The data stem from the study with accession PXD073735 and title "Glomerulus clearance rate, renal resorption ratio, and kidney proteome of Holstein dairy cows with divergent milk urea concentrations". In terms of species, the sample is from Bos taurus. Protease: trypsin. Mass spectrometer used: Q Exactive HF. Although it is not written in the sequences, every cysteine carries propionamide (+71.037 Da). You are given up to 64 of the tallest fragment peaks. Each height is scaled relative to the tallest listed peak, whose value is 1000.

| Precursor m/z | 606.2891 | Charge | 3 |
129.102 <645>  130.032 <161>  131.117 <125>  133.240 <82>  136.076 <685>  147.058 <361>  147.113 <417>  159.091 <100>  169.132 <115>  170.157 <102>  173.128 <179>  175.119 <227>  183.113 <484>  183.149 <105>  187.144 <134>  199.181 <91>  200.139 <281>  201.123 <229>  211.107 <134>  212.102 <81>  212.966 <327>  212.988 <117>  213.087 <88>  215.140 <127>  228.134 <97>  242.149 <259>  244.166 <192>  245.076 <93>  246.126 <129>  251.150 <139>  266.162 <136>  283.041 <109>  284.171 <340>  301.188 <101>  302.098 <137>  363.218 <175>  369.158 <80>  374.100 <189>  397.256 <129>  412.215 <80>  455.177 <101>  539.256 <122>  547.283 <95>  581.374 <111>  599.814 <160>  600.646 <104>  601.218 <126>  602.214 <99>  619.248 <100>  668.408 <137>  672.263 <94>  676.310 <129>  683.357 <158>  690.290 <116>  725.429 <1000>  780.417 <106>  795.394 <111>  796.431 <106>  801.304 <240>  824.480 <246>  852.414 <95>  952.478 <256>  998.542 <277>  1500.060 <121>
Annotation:
y1 147.113
y2 284.171
y3 397.256
y5 581.374
y6 668.408
y7 725.429
y7++ 363.218
y9 998.542
y11++ 599.814
b2 228.134
y1-H2O 129.102
y2-H2O 266.162
b2-NH3 211.107
b4-NH3 455.177
b5-NH3 602.214
b6-H2O 672.263
b7-H2O 801.304
a2 200.139
Possible sequences:
* QVEDM(+15.99)AECVGSALLHK (prob. 99%)
Modifications: oxidation on M5; Calculated mass: 1815.8495 Da; Precursor mass error: -2.2 ppm; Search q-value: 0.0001; Protein: Long-chain-fatty-acid--CoA ligase (ACSL1, A0AAA9TPD6); Organism: Bos taurus; Precursor neutral mass: 1815.845 Da; Residues the ladder does not order: Q1-V2, E3-M5, A6-E7, C8-V9, A12-L13